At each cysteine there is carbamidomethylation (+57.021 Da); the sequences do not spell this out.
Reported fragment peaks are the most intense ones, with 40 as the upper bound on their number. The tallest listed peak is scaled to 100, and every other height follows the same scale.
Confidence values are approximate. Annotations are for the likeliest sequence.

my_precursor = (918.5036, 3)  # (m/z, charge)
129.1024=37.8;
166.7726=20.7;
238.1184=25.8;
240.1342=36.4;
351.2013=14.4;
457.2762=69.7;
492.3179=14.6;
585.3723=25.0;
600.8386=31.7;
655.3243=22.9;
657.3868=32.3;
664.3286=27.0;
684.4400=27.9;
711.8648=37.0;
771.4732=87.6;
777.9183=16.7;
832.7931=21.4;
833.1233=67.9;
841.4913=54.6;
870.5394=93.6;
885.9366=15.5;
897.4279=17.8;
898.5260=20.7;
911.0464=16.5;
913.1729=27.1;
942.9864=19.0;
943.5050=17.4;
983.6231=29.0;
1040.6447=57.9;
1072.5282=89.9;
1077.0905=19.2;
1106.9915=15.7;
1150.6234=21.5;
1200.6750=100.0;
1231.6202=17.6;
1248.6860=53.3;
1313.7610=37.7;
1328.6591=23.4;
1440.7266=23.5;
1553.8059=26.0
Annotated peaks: 129.1024 = y1-H2O, 240.1342 = b2-H2O, 457.2762 = y4, 492.3179 = y9++, 585.3723 = y5, 600.8386 = y11++, 655.3243 = b12-H2O++, 657.3868 = y12++, 664.3286 = b12++, 684.4400 = y6, 711.8648 = b13-H2O++, 771.4732 = y7, 832.7931 = y23+++, 841.4913 = y16++, 870.5394 = y8, 885.9366 = b16++, 983.6231 = y9, 1040.6447 = y10, 1072.5282 = b9, 1077.0905 = y20++, 1150.6234 = y21++, 1200.6750 = y11, 1248.6860 = y23++, 1313.7610 = y12, 1440.7266 = b13, 1553.8059 = b14
Proposed sequence: KEPVFNDELPASILCGIVSVKPNVK
Estimated confidence: almost certain, 99%
Competing matches: -
Modified residues: only the fixed ones | Chemical formula: C124H205N31O37S | Precursor error: +2.0 ppm | Bonds covered: 14 of 24 | Species: Homo sapiens | Precursor neutral mass: 2752.489 Da

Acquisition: The sample was obtained from Homo sapiens. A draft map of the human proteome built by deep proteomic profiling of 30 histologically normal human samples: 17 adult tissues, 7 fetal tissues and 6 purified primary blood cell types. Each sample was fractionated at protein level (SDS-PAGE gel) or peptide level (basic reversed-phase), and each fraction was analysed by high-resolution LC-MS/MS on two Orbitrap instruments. Conditions of this sample: clinical group: histologically normal; time: adult; material: liver; extract: SDS-PAGE gel protein fractionation; method: gel fractionation, LTQ Orbitrap Velos; fraction: 12. Digestion protease: trypsin. Precursors were fragmented using HCD.